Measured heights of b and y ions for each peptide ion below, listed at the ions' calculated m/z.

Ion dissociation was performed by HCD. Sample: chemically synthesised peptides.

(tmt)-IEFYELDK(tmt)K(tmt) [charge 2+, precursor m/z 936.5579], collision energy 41
343.254	400	b1
376.276	420	y1
472.297	879	b2
619.365	330	b3
700.913	80	y7++
733.534	999	y2
782.429	140	b4
848.561	90	y3
911.471	460	b5
961.645	270	y4
1024.555	130	b6
1090.687	130	y5
1139.582	430	b7
1253.751	130	y6
1529.862	120	y8

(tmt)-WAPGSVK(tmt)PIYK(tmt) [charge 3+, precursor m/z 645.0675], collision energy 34
376.276	143	y1
416.250	428	b1
487.287	571	b2
539.339	285	y2
553.871	285	y5++
592.863	999	b7++
723.958	999	y9++
749.476	714	y4
759.476	428	y10++

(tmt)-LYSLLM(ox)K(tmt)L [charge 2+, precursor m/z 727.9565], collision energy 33
343.254	999	b1
489.360	280	y2
506.318	460	b2
593.350	280	b3
636.395	190	y3
662.409	370	b7++
706.434	450	b4
749.479	140	y4
819.518	310	b5
862.563	70	y5
949.595	160	y6
966.553	70	b6
1112.659	260	y7

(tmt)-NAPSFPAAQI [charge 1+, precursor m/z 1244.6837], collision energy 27
344.213	120	b1
415.250	410	b2
499.287	240	y5
512.303	40	b3
599.335	180	b4
646.356	90	y6
746.403	999	b5
830.441	330	y8
843.456	30	b6
901.478	110	y9
914.493	280	b7
985.530	320	b8
1113.589	340	b9

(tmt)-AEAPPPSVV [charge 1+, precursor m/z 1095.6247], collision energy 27
301.207	20	b1
401.239	30	y4
430.250	110	b2
498.292	150	y5
501.287	450	b3
595.345	999	y6
598.340	240	b4
666.382	60	y7
695.393	20	b5
879.477	40	b7
978.546	90	b8

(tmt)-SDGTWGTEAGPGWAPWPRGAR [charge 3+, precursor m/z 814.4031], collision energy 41
175.119	559	y1
246.156	54	y2
278.669	86	y5++
303.178	236	y3
317.202	150	b1
420.235	236	y7++
432.229	644	b2
455.754	86	y8++
489.251	279	b3
548.794	43	y9++
556.331	172	y5
590.298	999	b4
625.831	161	y11++
654.341	118	y12++
689.860	226	y13++
742.411	32	y6
776.378	430	b5
804.905	32	y15++
833.399	623	b6
839.464	322	y7
910.501	140	y8
926.456	32	y17++
934.447	311	b7
1005.490	193	y19++
1063.489	419	b8
1096.580	64	y9
1134.045	43	b20++
1134.526	269	b9
1153.601	54	y10
1191.548	279	b10
1250.654	64	y11
1307.676	64	y12
1345.622	118	b12
1378.713	43	y13

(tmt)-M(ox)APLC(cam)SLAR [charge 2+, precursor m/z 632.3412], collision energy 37
175.119	989	y1
246.156	100	y2
359.240	100	y3
377.206	240	b1
408.723	60	y7++
446.272	110	y4
448.243	210	b2
545.295	30	b3
606.303	110	y5
658.380	190	b4
719.387	70	y6
816.440	999	y7
818.410	80	b5
887.477	999	y8
905.442	150	b6
1018.526	70	b7

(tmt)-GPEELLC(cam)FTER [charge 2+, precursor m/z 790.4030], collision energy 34
175.119	999	y1
287.192	519	b1
304.162	80	y2
405.209	80	y3
513.287	360	b3
552.278	120	y4
642.330	500	b4
712.308	150	y5
755.414	599	b5
825.392	170	y6
868.498	709	b6
938.476	310	y7
1028.528	370	b7
1067.519	270	y8
1175.597	180	b8
1276.645	120	b9
1293.614	430	y10
1405.687	310	b10

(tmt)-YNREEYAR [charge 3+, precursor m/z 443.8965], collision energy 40
175.119	999	y1
246.156	240	y2
332.192	140	b3++
393.234	400	b1
396.714	100	b4++
409.219	410	y3
412.206	50	y6++
461.235	559	b5++
469.228	100	y7++
507.276	220	b2
538.262	290	y4
542.767	130	b6++
667.305	270	y5

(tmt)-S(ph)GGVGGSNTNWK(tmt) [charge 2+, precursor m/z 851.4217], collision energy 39
376.276	999	y1
397.169	200	b1
511.211	110	b3
562.355	589	y2
610.280	60	b4
667.301	30	b5
676.398	240	y3
724.323	20	b6
777.446	170	y4
891.489	80	y5
978.521	70	y6
1035.542	100	y7
1092.564	150	y8
1191.632	20	y9
1248.653	20	y10
1305.675	30	y11